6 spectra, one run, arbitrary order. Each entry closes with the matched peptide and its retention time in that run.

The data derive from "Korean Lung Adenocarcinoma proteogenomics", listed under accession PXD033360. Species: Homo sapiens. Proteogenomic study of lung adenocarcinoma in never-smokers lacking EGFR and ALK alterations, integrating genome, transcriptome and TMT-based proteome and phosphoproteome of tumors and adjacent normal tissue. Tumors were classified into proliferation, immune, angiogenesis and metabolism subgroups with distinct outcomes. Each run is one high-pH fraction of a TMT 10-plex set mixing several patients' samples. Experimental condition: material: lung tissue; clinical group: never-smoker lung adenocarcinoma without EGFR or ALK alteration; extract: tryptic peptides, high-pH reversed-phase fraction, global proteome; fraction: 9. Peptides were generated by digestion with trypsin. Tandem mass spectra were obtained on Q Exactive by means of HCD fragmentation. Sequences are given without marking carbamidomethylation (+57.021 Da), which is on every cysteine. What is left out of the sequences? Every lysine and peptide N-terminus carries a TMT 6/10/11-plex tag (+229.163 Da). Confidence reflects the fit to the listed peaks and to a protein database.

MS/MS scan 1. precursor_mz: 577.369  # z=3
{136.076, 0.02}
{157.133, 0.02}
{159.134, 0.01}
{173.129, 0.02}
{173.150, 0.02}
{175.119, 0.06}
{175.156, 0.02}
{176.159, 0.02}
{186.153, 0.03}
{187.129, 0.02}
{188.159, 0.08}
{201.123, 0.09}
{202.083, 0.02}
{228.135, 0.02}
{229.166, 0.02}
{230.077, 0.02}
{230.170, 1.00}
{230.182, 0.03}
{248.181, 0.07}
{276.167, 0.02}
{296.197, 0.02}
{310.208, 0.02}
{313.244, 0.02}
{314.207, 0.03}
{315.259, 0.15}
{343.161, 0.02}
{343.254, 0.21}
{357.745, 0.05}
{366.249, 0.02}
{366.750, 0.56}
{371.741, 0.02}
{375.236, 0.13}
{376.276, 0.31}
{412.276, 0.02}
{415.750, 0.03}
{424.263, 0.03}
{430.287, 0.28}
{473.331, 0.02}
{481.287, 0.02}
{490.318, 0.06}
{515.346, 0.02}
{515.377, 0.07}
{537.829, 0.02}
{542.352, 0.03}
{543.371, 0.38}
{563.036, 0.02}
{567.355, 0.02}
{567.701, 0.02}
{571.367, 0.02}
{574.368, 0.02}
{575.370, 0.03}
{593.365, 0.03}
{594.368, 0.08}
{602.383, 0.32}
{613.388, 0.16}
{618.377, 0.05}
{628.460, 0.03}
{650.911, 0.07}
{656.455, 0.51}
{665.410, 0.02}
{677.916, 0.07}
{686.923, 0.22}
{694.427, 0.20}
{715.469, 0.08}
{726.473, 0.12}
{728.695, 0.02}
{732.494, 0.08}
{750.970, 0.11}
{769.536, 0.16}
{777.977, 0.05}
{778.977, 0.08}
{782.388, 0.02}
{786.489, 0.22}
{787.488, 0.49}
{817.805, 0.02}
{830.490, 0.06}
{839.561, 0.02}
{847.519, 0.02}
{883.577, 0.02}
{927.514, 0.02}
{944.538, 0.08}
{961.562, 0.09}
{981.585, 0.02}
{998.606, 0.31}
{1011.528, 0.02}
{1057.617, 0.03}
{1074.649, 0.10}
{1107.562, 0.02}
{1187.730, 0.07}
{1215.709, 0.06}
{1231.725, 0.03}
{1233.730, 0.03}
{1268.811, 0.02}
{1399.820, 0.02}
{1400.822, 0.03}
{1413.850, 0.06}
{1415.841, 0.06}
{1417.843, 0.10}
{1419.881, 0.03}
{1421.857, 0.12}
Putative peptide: LSLLLNDISRK
How sure: high
Peak labels: tag ion (230.170), y4^2+ (366.750), b4 (656.455), b3 (543.371), y3-17 (602.383), y1 (376.276), b7 (998.606), b2 (430.287), b1 (343.254), y10^2+ (694.427), b5 (769.536), a1 (315.259), y7 (1074.649), int SL (201.123), y6 (961.562), y8^2+ (594.368), y4-17 (715.469), y6-17 (944.538), y4 (732.494), y8 (1187.730), a3 (515.377), b10^2+ (677.916), y9^2+ (650.911), y5-17 (830.490), y4-18^2+ (357.745), int SLL (314.207), y7-17 (1057.617), a4 (628.460), y5^2+ (424.263), y5-17^2+ (415.750), y5 (847.519), b6 (883.577), y7^2+ (537.829), parent-18^3+ (571.367), int SLL-18 (296.197), int LND (343.161), int SL-28 (173.129), int ND (230.077), y2-17 (515.346), b2-18 (412.276), y3^2+ (310.208), b7-17 (981.585), int LN (228.135), int ND-28 (202.083), y6^2+ (481.287)
Recorded at 163.9 min

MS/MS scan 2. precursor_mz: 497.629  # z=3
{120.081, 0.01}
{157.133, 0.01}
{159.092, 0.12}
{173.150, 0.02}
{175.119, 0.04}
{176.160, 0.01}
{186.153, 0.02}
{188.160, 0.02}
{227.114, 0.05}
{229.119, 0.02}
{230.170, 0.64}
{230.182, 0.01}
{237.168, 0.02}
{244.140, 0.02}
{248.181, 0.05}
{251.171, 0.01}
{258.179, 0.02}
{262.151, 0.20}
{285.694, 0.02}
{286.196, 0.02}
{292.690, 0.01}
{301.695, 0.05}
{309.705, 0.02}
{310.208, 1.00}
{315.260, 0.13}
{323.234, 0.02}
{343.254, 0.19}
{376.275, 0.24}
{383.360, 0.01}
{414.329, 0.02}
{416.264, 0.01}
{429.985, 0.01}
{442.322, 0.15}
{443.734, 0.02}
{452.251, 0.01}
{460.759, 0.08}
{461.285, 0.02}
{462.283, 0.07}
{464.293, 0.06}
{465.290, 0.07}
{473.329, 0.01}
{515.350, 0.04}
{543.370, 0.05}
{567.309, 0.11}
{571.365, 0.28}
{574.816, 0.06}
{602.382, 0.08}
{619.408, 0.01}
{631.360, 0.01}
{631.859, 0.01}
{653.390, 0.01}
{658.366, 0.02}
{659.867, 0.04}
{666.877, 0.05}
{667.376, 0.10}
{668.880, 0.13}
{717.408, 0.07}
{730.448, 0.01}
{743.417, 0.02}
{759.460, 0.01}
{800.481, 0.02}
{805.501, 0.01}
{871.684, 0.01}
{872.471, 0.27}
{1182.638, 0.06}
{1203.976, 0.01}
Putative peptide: IVEWDSRK
How sure: fairly high
Peak labels: y3^2+ (310.208), tag ion (230.170), b3 (571.365), b5 (872.471), y1 (376.275), b1 (343.254), b2 (442.322), a1 (315.260), W immonium (159.092), y3-17 (602.382), y5^2+ (460.759), y4-17 (717.408), y7^2+ (574.816), y3-17^2+ (301.695), a3 (543.370), y2-17 (515.350), int SR (244.140), int VE (229.119), a2 (414.329), y2-17^2+ (258.179), y3 (619.408), y5-17^2+ (452.251)
Recorded at 123.8 min

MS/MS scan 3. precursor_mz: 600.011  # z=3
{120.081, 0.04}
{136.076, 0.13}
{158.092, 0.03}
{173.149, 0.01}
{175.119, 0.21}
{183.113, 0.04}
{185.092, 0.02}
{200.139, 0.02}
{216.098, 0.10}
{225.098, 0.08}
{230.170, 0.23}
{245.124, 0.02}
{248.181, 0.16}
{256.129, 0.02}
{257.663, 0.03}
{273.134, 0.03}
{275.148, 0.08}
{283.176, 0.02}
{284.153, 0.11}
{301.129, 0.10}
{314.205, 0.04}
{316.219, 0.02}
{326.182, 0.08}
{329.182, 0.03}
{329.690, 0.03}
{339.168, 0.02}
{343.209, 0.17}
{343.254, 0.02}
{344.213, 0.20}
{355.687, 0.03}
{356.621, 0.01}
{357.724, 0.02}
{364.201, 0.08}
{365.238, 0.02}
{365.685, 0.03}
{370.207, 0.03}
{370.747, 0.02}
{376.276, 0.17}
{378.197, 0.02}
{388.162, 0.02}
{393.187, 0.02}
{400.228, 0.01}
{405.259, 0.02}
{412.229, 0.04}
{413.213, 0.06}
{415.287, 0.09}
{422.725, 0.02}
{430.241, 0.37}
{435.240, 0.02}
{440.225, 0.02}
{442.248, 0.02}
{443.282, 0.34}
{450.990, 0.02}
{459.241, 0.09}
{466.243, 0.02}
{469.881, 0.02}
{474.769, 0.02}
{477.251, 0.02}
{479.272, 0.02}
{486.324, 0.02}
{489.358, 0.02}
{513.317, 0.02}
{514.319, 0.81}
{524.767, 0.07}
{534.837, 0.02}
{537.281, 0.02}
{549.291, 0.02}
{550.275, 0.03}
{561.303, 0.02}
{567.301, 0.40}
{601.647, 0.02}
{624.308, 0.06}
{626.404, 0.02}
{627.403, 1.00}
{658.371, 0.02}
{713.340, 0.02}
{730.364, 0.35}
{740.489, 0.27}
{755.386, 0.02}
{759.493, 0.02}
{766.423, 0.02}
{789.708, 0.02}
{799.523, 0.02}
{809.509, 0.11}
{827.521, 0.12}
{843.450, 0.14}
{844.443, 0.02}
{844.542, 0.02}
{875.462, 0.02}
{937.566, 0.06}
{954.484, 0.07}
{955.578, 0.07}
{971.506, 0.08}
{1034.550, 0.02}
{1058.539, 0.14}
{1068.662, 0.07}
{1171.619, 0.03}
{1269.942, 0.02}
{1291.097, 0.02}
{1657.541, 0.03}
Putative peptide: NVALLSQLYHSPAR
How sure: high
Peak labels: b4 (627.403), b3 (514.319), y5 (567.301), y4 (430.241), y6 (730.364), b2 (443.282), b5 (740.489), tag ion (230.170), y1 (175.119), b1 (344.213), y3 (343.209), y9 (1058.539), y7 (843.450), Y immonium (136.076), b6 (827.521), b6-18 (809.509), y5^2+ (284.153), int SQ (216.098), int YH (301.129), a2 (415.287), y8 (971.506), int HS (225.098), y3-17 (326.182), y5-18^2+ (275.148), b7 (955.578), y8-17 (954.484), b8 (1068.662), b7-18 (937.566), y4-17 (413.213), int LLS (314.205), y4-18 (412.229), int LSQ (329.182), int YH-28 (273.134), y6^2+ (365.685), y1-17 (158.092), y5-17 (550.275), y10 (1171.619), int YHS (388.162), y5-18 (549.291), a6 (799.523), y8-18^2+ (477.251), int SPA (256.129), a1 (316.219), y6-17 (713.340), a3 (486.324), int HSPA (393.187), int SP (185.092)
Recorded at 146.1 min

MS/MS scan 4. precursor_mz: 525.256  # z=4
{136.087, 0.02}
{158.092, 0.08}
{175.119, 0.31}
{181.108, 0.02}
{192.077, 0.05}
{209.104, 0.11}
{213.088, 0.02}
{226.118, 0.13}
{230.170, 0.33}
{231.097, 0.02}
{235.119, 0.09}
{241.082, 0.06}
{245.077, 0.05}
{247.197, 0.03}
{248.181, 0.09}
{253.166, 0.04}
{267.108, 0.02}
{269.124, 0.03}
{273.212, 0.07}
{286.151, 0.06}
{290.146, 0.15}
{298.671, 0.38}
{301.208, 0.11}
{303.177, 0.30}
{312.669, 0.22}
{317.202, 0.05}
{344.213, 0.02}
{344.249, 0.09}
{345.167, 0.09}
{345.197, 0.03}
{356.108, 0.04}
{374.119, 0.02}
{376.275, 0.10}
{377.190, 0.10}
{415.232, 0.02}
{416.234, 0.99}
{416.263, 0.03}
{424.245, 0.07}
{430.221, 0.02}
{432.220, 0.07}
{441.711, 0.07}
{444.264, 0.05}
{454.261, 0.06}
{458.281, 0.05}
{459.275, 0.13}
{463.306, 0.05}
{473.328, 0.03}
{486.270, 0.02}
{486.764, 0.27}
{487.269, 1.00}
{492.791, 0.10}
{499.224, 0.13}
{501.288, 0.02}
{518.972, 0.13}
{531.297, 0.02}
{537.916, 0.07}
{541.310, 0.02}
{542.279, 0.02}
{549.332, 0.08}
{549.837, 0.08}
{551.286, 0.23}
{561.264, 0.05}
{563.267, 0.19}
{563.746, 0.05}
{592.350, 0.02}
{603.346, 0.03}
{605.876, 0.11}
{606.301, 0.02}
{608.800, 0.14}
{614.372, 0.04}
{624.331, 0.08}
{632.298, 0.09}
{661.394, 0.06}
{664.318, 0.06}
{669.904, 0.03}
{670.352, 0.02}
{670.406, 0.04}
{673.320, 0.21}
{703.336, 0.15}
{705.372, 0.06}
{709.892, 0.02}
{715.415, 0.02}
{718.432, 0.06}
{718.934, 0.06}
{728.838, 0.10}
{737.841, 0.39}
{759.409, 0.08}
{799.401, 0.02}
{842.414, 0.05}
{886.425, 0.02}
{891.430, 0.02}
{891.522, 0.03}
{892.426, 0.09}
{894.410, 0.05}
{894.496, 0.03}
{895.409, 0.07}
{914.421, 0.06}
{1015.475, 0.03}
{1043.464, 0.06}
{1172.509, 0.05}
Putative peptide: ADAHEEDELRAAEEQR
How sure: high
Peak labels: b3 (487.269), b2 (416.234), y12^2+ (737.841), tag ion (230.170), y1 (175.119), y2 (303.177), y8^2+ (486.764), y9^2+ (551.286), b4^2+ (312.669), y11^2+ (673.320), y6 (703.336), y10^2+ (608.800), a3 (459.275), b7^2+ (499.224), int AH (209.104), b1 (301.208), y12-18^2+ (728.838), b5^2+ (377.190), y5 (632.298), b4 (624.331), y1-17 (158.092), y3 (432.220), b6^2+ (441.711), a1 (273.212), y13^3+ (537.916), y11-18^2+ (664.318), y2-17 (286.151), y4 (561.264), y7-17 (842.414), int ED (245.077), b8^2+ (563.746), int EED-18 (356.108), int AH-28 (181.108), int HE (267.108), int EED (374.119), y7^2+ (430.221), y9-18^2+ (542.279)
Recorded at 100.0 min

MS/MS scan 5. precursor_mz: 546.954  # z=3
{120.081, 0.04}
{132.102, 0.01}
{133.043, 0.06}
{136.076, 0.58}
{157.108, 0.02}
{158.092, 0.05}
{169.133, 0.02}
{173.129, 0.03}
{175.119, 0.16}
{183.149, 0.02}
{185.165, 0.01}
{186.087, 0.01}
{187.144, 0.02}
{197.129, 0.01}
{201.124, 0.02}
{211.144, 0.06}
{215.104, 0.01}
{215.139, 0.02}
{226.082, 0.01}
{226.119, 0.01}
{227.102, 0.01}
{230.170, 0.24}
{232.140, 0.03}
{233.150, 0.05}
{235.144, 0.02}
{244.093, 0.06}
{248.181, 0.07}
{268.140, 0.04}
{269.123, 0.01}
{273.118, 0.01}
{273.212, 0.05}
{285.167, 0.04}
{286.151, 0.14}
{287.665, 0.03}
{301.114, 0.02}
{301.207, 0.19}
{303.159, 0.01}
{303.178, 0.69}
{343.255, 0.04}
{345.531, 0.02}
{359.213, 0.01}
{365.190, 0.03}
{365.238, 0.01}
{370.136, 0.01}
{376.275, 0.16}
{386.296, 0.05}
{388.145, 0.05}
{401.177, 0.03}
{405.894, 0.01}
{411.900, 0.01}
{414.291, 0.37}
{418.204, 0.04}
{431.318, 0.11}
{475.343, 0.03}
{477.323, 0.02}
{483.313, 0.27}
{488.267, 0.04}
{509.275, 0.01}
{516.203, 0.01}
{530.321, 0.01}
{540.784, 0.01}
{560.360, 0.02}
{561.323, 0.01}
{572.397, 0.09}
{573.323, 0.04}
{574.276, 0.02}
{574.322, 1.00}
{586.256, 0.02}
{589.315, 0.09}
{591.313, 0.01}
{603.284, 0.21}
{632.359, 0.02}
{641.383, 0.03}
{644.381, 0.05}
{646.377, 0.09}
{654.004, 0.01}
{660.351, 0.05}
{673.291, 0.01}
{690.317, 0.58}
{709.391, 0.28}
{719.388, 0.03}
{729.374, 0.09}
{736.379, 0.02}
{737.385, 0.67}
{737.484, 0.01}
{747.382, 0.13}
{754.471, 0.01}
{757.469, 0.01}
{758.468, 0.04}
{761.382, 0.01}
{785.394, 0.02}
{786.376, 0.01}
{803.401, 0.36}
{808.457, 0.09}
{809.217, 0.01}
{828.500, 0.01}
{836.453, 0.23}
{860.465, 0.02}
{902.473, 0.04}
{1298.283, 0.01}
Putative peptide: ALCYVISGQDQR
How sure: high
Peak labels: b3 (574.322), y2 (303.178), b4 (737.385), y6 (690.317), Y immonium (136.076), b2 (414.291), y7 (803.401), a4 (709.391), tag ion (230.170), b5 (836.453), y5 (603.284), b1 (301.207), y1 (175.119), y2-17 (286.151), a5 (808.457), C(cam) immonium (133.043), int QD (244.093), a2 (386.296), y1-17 (158.092), a1 (273.212), int SGQD (388.145), y3 (418.204), y8 (902.473), y2-18 (285.167), y3-17 (401.177), int IS-28 (173.129), y1-18 (157.108), int IS (201.124), int GQD (301.114), y5-17 (586.256), y7-18 (785.394), y6-17 (673.291), int GQ (186.087), int SGQ (273.118), y7-17 (786.376)
Recorded at 139.2 min

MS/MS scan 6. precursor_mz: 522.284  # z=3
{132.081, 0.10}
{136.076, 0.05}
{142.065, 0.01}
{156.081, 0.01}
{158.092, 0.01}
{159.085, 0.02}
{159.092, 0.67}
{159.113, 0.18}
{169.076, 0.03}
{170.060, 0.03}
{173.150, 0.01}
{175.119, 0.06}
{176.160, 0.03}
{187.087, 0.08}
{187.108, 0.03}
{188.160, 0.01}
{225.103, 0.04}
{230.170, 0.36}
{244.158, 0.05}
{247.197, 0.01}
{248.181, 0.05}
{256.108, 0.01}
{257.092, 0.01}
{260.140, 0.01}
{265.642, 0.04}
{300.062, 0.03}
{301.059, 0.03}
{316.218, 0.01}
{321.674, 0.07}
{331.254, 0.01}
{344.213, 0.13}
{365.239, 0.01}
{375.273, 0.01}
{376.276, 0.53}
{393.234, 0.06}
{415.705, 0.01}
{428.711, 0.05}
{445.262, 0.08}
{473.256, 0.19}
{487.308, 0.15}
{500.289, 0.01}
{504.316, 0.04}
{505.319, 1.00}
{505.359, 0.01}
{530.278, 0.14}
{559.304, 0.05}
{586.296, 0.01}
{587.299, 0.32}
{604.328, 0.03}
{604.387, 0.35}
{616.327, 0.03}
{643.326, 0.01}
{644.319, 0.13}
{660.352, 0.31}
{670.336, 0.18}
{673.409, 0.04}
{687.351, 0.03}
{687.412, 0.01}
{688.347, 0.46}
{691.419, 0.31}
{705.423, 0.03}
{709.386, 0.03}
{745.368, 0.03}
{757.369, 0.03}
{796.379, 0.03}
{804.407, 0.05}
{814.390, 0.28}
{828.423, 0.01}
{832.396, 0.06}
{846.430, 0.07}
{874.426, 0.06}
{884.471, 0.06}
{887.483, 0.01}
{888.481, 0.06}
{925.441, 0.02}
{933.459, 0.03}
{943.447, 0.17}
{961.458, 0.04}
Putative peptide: NEGGTWSVEK
How sure: high
Peak labels: y2 (505.319), W immonium (159.092), y1 (376.276), b5 (688.347), tag ion (230.170), y3 (604.387), b4 (587.299), a5 (660.352), y4 (691.419), b2 (473.256), b5-18 (670.336), int SV-28 (159.113), b7-18 (943.447), y2-18 (487.308), b3 (530.278), b1 (344.213), a2 (445.262), a6 (846.430), b6 (874.426), a4 (559.304), y2-18^2+ (244.158), y4-18 (673.409), b7 (961.458), int SV (187.108), a7 (933.459), a1 (316.218)
Recorded at 122.1 min